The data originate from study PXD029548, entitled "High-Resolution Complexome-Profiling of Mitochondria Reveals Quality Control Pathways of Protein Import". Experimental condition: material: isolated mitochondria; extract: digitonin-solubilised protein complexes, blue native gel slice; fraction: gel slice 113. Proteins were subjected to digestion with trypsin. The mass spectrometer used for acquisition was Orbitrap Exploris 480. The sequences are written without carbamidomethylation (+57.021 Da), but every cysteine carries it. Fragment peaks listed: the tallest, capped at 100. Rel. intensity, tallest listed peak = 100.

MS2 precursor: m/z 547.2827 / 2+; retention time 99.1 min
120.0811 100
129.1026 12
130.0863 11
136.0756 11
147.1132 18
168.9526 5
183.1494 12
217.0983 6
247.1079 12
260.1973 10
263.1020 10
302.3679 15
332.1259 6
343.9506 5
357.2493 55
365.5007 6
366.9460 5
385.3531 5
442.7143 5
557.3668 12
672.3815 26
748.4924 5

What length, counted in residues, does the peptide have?
A total of 9 residues.

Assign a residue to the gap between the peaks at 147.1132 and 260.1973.
The gap is 113.0841, which matches leucine or isoleucine (L/I), residue mass 113.0841.

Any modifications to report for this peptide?
Yes. Modification(s): cyclisation to pyroglutamate on the N-terminus.

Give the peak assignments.
y1 +K 147.1132
y2 +L 260.1973
y3 +P 357.2493
y5 +SL 557.3668
y1-H2O 129.1026
y1-NH3 130.0863
a2 247.1079
internal-FD 263.1020
imm. F 120.0811
imm. Y 136.0756

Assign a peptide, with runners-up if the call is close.
1. [Gln->pyro-Glu]-QYFDSLPLK | 99%

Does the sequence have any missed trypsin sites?
Missed sites: 0.

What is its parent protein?
Large ribosomal subunit protein mL59 (MRPL25, P23369), residues 5 to 13.

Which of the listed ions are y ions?
y1, y2, y3 and y5.

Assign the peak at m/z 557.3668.
The ion at m/z 557.3668 is y5, corresponding to the last 5 residues (SLPLK), charge 1+.